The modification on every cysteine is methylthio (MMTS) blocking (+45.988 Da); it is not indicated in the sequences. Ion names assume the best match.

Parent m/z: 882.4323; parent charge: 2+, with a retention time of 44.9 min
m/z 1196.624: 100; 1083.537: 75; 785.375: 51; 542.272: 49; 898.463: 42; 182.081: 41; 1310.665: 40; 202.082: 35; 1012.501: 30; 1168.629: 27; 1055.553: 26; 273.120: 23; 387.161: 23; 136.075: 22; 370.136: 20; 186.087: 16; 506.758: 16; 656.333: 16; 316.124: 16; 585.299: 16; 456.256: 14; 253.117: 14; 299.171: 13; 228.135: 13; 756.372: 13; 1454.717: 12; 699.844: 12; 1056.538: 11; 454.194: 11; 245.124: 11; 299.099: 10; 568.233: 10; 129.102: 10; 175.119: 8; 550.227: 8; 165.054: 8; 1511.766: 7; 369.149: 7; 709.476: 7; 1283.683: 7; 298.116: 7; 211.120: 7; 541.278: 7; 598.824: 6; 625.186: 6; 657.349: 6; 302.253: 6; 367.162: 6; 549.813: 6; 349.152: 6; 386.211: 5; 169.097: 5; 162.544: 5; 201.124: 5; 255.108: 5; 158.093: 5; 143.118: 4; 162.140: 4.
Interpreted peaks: 182.081 (y1) | 253.117 (y2) | 367.162 (y4) | 454.194 (y5) | 568.233 (y6) | 456.256 (b4) | 585.299 (b5) | 656.333 (b6) | 785.375 (b7) | 898.463 (b8) | 1012.501 (b9) | 506.758 (b9²⁺) | 1083.537 (b10) | 542.272 (b10²⁺) | 1196.624 (b11) | 598.824 (b11²⁺) | 1310.665 (b12) | 1454.717 (b14) | 756.372 (b15²⁺) | 349.152 (y4-H2O) | 550.227 (y6-H2O) | 211.120 (b2-NH3) | 1168.629 (a11) | 158.093 (int NA-CO) | 186.087 (int NA) | 202.082 (int NS) | 228.135 (int IN) | 273.120 (int SGGA) | 299.171 (int INA) | 316.124 (int NSGG) | 136.075 (imm Y)
Top hit: ARLDEAEINAINSGGAY
Confidence: confident, 99%
PTMs: none; Molecular formula: C74H118N22O28; Calculated mass: 1762.8486 Da; Precursor error: +0.8 ppm; Observed mass: 1762.850 Da; Order taken from the database: A1-D4

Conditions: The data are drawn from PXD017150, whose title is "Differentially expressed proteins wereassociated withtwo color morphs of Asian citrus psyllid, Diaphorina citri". The sample was taken from Diaphorina citri. The study compares protein profiles of blue and non-blue (gray and yellow) color morphs of the Asian citrus psyllid, which differ in flight capacity and in how efficiently they transmit the Huanglongbing-associated bacterium. It also asks how infection with that bacterium changes the abundance of immunity-related proteins in each morph. Digestion enzyme: trypsin. Acquisition was done on Q Exactive.